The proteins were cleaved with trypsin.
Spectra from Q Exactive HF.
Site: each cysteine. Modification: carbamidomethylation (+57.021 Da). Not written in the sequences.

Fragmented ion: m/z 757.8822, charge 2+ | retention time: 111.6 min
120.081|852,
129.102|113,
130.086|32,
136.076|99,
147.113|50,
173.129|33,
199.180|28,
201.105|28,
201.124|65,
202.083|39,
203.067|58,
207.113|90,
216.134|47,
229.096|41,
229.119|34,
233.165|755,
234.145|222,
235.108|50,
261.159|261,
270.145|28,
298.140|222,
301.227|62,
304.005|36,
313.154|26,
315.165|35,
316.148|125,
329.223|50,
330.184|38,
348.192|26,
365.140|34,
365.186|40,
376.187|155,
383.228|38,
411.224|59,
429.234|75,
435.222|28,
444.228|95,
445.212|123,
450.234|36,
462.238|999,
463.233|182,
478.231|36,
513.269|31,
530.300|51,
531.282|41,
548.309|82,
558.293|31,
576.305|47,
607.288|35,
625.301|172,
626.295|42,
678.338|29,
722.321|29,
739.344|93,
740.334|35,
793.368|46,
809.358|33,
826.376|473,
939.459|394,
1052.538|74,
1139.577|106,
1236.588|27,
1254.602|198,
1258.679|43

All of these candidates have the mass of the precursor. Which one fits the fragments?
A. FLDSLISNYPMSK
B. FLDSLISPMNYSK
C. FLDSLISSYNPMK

Best fit: A

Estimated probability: 0.99
Marked peaks:
imm(F) 120.08
y1-18 129.10
y1-17 130.09
imm(Y) 136.08
y1 147.11
int(SL-28) 173.13
int(SL) 201.12
int(SN) 202.08
int(DS) 203.07
y2-18 216.13
int(LD) 229.12
a2 233.17
y2 234.15
b2 261.16
int(LDS-18) 298.14
int(ISN) 315.17
int(LDS) 316.15
a3 348.19
y3 365.19
b3 376.19
int(LDSL) 429.23
y4-18 444.23
b4-18 445.21
y4 462.24
int(ISNY) 478.23
a5 548.31
b5-18 558.29
b5 576.31
y5-18 607.29
y5 625.30
y6-17 722.32
y6 739.34
y7 826.38
y8 939.46
y9 1052.54
y10 1139.58
y11-18 1236.59
y11 1254.60